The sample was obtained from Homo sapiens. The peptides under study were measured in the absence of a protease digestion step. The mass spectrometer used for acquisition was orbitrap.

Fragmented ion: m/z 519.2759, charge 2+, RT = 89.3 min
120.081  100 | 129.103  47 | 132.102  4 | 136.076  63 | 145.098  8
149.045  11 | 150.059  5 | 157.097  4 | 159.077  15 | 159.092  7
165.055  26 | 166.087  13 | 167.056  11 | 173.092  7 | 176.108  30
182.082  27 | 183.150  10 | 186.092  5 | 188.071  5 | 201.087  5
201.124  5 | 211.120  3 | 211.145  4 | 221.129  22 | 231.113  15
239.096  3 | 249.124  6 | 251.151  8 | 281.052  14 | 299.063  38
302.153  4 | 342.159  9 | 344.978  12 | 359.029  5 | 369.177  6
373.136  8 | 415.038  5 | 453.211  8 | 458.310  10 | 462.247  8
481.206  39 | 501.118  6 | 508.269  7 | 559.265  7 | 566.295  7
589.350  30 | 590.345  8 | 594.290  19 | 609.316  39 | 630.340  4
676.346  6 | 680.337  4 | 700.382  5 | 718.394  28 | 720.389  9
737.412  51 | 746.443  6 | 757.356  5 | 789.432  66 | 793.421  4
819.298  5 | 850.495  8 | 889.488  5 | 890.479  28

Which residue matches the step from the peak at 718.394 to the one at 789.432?
The residue matching the gap of 71.038 is alanine (A), residue mass 71.037.

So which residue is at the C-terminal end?
Leucine or isoleucine, symbol L/I.

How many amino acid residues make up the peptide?
9 amino acid residues.

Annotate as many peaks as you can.
m/z 120.081: immonium F
m/z 132.102: y1+
m/z 221.129: a2+
m/z 231.113: b2-H2O+
m/z 249.124: b2+
m/z 302.153: b3-H2O+
m/z 458.310: y4+
m/z 589.350: y5+
m/z 700.382: y6-H2O+
m/z 718.394: y6+
m/z 789.432: y7+
m/z 890.479: y8+

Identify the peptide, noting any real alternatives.
1) FTAEMARVL (confident)